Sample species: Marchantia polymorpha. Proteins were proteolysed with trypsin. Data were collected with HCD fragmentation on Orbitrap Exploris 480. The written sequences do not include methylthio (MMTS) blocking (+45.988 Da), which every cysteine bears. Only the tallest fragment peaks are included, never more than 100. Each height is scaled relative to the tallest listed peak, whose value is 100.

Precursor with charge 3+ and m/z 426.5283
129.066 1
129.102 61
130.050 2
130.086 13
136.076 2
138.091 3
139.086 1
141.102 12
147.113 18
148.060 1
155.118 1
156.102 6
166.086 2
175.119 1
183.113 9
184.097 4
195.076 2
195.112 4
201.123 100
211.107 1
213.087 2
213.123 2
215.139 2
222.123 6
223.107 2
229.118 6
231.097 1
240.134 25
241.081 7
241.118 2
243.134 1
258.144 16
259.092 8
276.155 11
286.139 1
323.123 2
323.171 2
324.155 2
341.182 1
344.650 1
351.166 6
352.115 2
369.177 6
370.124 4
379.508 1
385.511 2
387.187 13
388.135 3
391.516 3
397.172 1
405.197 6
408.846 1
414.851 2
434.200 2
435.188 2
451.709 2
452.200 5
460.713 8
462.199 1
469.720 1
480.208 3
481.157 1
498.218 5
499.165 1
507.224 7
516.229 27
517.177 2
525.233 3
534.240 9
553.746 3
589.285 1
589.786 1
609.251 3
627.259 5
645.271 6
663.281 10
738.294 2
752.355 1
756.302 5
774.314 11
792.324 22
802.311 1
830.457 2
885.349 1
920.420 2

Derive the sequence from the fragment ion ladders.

With m/z 426.5283 and charge 3+, the precursor has a neutral mass of 1276.563 Da.

y ions: C-terminus first, starting mass water plus a proton (19.018):
y1 147.113: +128.095 = K
y2 276.155: +129.042 = E
y3 405.197: +129.042 = E
y4 534.240: +129.043 = E
y5 663.281: +129.041 = E
y6 792.324: +129.043 = E
y7 920.420: +128.096 = K
Step from the last y ion to MH+: 357.15 = an unassigned stretch

What the steps support is <357.15>KEEEEEK; they leave the rest open.

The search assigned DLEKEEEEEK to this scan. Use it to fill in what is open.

357.15: DLE, 357.154 by calculation
The peptide's calculated mass is 1276.567 Da.

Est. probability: 99%
Assignments:
147.113 → y1
276.155 → y2
405.197 → y3
534.240 → y4
663.281 → y5
792.324 → y6
920.420 → y7
460.713 → y7++
525.233 → y8++
229.118 → b2
129.102 → y1-H2O
130.086 → y1-NH3
258.144 → y2-H2O
387.187 → y3-H2O
516.229 → y4-H2O
645.271 → y5-H2O
774.314 → y6-H2O
451.709 → y7-H2O++
452.200 → y7-NH3++
211.107 → b2-H2O
201.123 → a2
215.139 → internal LE-CO
231.097 → internal EE-CO
241.081 → internal EE-H2O
243.134 → internal LE
259.092 → internal EE
370.124 → internal EEE-H2O
388.135 → internal EEE
517.177 → internal EEEE